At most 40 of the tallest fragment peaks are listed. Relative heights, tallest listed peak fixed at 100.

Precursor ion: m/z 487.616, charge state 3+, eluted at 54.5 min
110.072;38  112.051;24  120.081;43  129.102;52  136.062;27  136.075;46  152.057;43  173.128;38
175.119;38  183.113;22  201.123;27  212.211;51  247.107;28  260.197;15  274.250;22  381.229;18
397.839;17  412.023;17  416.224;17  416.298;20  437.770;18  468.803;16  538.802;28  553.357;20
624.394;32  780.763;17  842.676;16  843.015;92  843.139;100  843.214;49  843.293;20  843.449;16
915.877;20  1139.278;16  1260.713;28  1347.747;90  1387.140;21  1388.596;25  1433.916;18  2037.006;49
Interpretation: LSALSDLHAHKLR, very strong, 99%
Mods: none
Chemical formula: C64H109N21O18
Theoretical neutral mass: 1459.8259 Da
Explained intensity: 32%
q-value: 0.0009
Protein: Hemoglobin subunit alpha (HBA1, P69905)
Position in protein: 81-93
Protein's organism: Homo sapiens
Measured neutral mass: 1459.826 Da
Residues whose order the peaks leave open: A3-L4, S5-D6, K11-L12
Annotated peaks:
110.07 → immonium H
173.13 → a2
175.12 → y1
183.11 → b2-H2O
201.12 → b2
381.23 → y6²⁺
416.30 → y3
437.77 → y7²⁺
538.80 → y9²⁺
553.36 → y4
624.39 → y5
1260.71 → y11
1347.75 → y12

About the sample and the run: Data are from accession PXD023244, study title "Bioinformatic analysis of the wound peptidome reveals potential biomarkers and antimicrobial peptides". Sample: Homo sapiens. Conditions of this sample: material: wound fluid; method: Q Exactive HF-X, label free, data-dependent acquisition. The peptides were analyzed without enzymatic digestion.